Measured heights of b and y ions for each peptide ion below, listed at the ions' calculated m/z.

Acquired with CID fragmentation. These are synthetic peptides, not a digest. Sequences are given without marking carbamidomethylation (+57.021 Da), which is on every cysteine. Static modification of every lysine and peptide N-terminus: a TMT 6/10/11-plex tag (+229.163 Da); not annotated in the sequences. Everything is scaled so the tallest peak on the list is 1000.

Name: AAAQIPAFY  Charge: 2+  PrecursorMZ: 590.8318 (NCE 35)
329.150 / 71 [y2], 443.282 / 20 [b3], 497.239 / 798 [y4],
571.340 / 40 [b4], 610.324 / 20 [y5], 684.424 / 1000 [b5],
852.514 / 202 [b7], 999.582 / 30 [b8]

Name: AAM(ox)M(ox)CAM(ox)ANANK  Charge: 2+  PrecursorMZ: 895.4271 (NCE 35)
376.276 / 1000 [y1], 561.356 / 500 [y3], 675.399 / 500 [y4],
746.436 / 1000 [y5]

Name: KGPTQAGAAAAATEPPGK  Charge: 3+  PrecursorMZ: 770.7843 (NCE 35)
314.205 / 50 [y4(2+)], 433.297 / 20 [y2], 530.350 / 30 [y3],
585.356 / 20 [b8(2+)], 620.874 / 60 [b9(2+)], 627.403 / 550 [y4],
656.393 / 100 [b10(2+)], 691.911 / 160 [b11(2+)], 727.430 / 230 [b12(2+)],
756.445 / 40 [y5], 777.954 / 30 [b13(2+)], 833.952 / 340 [y16(2+)],
842.550 / 1000 [b4], 857.493 / 60 [y6], 891.002 / 30 [b15(2+)],
928.530 / 40 [y7], 999.567 / 20 [y8], 1683.943 / 20 [b14]

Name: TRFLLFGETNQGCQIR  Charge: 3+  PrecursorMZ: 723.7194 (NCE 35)
244.163 / 63 [b2(2+)], 288.203 / 105 [y2], 317.697 / 42 [b3(2+)],
331.218 / 42 [b1], 374.239 / 116 [b4(2+)], 381.190 / 53 [y6(2+)],
416.262 / 168 [y3], 430.781 / 168 [b5(2+)], 487.319 / 116 [b2],
488.735 / 74 [y8(2+)], 504.316 / 516 [b6(2+)], 532.826 / 274 [b7(2+)],
553.256 / 168 [y9(2+)], 576.292 / 221 [y4], 581.767 / 42 [y10(2+)],
597.348 / 863 [b8(2+)], 633.314 / 905 [y5], 634.387 / 421 [b3],
647.871 / 421 [b9(2+)], 655.301 / 74 [y11(2+)], 704.893 / 495 [b10(2+)],
711.843 / 284 [y12(2+)], 747.471 / 168 [b4], 761.372 / 400 [y6],
768.385 / 42 [y13(2+)], 768.922 / 547 [b11(2+)], 797.433 / 421 [b12(2+)],
841.920 / 84 [y14(2+)], 860.556 / 274 [b5], 875.415 / 421 [y7],
877.448 / 347 [b13(2+)], 919.970 / 95 [y15(2+)], 941.478 / 568 [b14(2+)],
976.463 / 484 [y8], 998.020 / 337 [b15(2+)], 1007.624 / 1000 [b6],
1064.645 / 74 [b7], 1105.505 / 126 [y9], 1162.527 / 211 [y10],
1193.688 / 137 [b8], 1294.736 / 32 [b9], 1309.595 / 95 [y11],
1408.779 / 42 [b10], 1422.679 / 21 [y12], 1535.763 / 11 [y13],
1536.837 / 11 [b11], 1682.832 / 21 [y14]

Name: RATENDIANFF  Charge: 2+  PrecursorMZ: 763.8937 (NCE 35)
313.155 / 70 [y2], 386.271 / 30 [b1], 401.224 / 20 [b5(2+)],
427.198 / 10 [y3], 457.308 / 20 [b2], 458.738 / 540 [b6(2+)],
498.235 / 20 [y4], 515.280 / 100 [b7(2+)], 550.799 / 140 [b8(2+)],
558.356 / 20 [b3], 607.820 / 1000 [b9(2+)], 611.319 / 50 [y5],
681.354 / 930 [b10(2+)], 687.399 / 60 [b4], 726.346 / 20 [y6],
801.442 / 30 [b5], 916.469 / 280 [b6], 1029.553 / 100 [b7],
1100.590 / 140 [b8], 1214.633 / 110 [b9]

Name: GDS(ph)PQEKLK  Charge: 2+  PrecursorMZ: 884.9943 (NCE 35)
287.192 / 30 [b1], 376.276 / 100 [y1], 402.219 / 510 [b2],
488.334 / 10 [y4(2+)], 489.360 / 90 [y2], 552.363 / 20 [y5(2+)],
569.217 / 50 [b3], 600.889 / 290 [y6(2+)], 640.818 / 20 [b7(2+)],
666.270 / 10 [b4], 684.389 / 150 [y7(2+)], 697.360 / 90 [b8(2+)],
741.902 / 20 [y8(2+)], 794.328 / 40 [b5], 846.618 / 250 [y3],
923.371 / 80 [b6], 975.660 / 90 [y4], 1103.719 / 30 [y5],
1200.772 / 1000 [y6], 1280.629 / 30 [b7], 1367.770 / 280 [y7],
1393.713 / 50 [b8]

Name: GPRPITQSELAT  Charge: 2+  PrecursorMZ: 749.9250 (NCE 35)
490.298 / 20 [b7(2+)], 533.814 / 10 [b8(2+)], 540.346 / 10 [b3],
598.335 / 480 [b9(2+)], 654.877 / 700 [b10(2+)], 690.396 / 1000 [b11(2+)],
979.589 / 20 [b7], 1066.621 / 10 [b8], 1195.663 / 50 [b9],
1212.658 / 10 [y11], 1308.747 / 20 [b10]

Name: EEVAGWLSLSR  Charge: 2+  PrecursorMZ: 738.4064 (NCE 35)
262.151 / 40 [y2], 288.179 / 10 [y5(2+)], 359.213 / 430 [b1],
375.235 / 50 [y3], 445.248 / 80 [y8(2+)], 462.267 / 160 [y4],
488.255 / 1000 [b2], 559.304 / 160 [y10(2+)], 575.351 / 160 [y5],
587.324 / 610 [b3], 658.361 / 660 [b4], 715.382 / 800 [b5],
761.430 / 130 [y6], 818.452 / 580 [y7], 889.489 / 890 [y8],
901.462 / 740 [b6], 988.557 / 900 [y9], 1014.546 / 520 [b7],
1101.578 / 330 [b8], 1117.600 / 610 [y10], 1214.662 / 80 [b9],
1301.694 / 250 [b10]

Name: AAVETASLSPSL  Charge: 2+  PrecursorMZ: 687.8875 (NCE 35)
219.134 / 30 [y2], 316.187 / 630 [y3], 403.219 / 370 [y4],
471.313 / 10 [b3], 516.303 / 40 [y5], 600.355 / 30 [b4],
603.335 / 110 [y6], 674.372 / 30 [y7], 701.403 / 20 [b5],
772.440 / 120 [b6], 775.420 / 20 [y8], 859.472 / 50 [b7],
904.462 / 10 [y9], 972.556 / 520 [b8], 1059.588 / 1000 [b9]